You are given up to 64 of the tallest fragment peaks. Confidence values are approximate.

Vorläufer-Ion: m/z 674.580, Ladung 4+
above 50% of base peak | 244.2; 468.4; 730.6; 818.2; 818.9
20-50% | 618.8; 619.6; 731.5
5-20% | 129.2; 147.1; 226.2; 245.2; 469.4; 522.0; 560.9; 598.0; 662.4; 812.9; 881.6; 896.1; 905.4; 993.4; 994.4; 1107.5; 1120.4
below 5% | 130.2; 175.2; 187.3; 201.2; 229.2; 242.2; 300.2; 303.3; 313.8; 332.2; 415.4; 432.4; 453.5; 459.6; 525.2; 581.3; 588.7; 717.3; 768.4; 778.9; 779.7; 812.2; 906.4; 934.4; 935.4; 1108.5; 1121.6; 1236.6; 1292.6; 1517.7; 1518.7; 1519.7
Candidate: RGQQRPPDPQPSDPPHPFNTSDPK
Chance of being right: 0.99
Molecular formula: C116H175N37O38
Calculated monoisotopic mass: 2694.2899 Da
Intensity explained: 70%
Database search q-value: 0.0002
Precursor neutral mass: 2694.291 Da
Order not fixed by the main ion series: R1-D8, P9-Q10, P11-D13, P17-N19, T20-D22
Labelled peaks: 147.1: y1 | 244.2: y2 | 905.4: y8 | 522.0: y9++ | 1236.6: y11 | 618.8: y11++ | 768.4: y14++ | 935.4: b8 | 468.4: b8++ | 730.6: b13++ | 778.9: b14++ | 896.1: b16++ | 717.3: b19+++ | 818.2: b22+++ | 226.2: y2-H2O | 1517.7: y14-H2O | 818.9: b15-H2O++ or b15-NH3++ | 906.4: y8 iso1 | 1518.7: y14-H2O iso1

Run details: Sample: Mus musculus. Conditions of this sample: strain: Swiss; material: brain synaptic membrane fraction; time: postnatal day 15. Cleaved with trypsin. Instrument: Orbitrap Fusion, HCD. Expect fragment mass errors of up to 0.5 m/z.